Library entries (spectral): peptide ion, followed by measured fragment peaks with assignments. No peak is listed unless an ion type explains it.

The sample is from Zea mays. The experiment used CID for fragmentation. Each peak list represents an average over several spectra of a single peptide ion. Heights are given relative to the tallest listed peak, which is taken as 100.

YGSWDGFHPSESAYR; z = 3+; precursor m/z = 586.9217
405.187/8 y7(2+)
457.176/8 int(DGFH)
473.717/8 y8(2+)
496.243/10 y4
575.758/20 y10(2+)
625.281/6 y5
632.241/4 b11(2+)
633.271/44 y11(2+)
712.316/14 y6
726.310/28 y12(2+)
769.825/49 y13(2+)
789.330/11 y14-18(2+)
798.335/81 y14(2+)
809.367/100 y7
946.423/16 y8
Confidence: near certain

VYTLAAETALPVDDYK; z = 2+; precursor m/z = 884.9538
263.134/11 b2
346.168/14 b3-18
364.180/20 b3
449.232/13 int(YTLA)
459.249/21 b4-18
477.263/12 b4
520.302/12 a5
530.289/15 b5-18
540.223/11 y4
548.300/23 b5
601.325/11 b6-18
619.335/19 b6
718.320/16 y6-18
730.366/11 b7-18
736.340/100 y6
748.376/18 b7
831.411/12 b8-18
849.423/45 b8
875.938/17 precursor-18(2+)
902.450/21 b9-18
920.459/38 b9
1015.534/8 b10-18
1021.508/32 y9
1033.542/10 b10
1150.548/25 y10
1221.585/31 y11
1292.622/19 y12
Confidence: near certain

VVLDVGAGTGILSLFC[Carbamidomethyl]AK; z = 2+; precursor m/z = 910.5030
427.247/100 b4
525.241/28 y4
526.317/69 b5
555.301/16 y10(2+)
583.339/30 b6
638.321/23 y5
654.373/39 b7
711.390/25 b8
725.355/41 y6
794.436/30 b9-18
811.420/19 y16(2+)
811.922/31 y16(2+) 13C
838.438/43 y7
901.478/15 precursor-18(2+)
901.989/19 precursor-18(2+) 13C
1008.542/50 y9
1095.618/12 b12
1109.585/23 y10
1166.605/52 y11
1237.645/18 y12
1294.662/57 y13
1393.734/11 y14
Confidence: near certain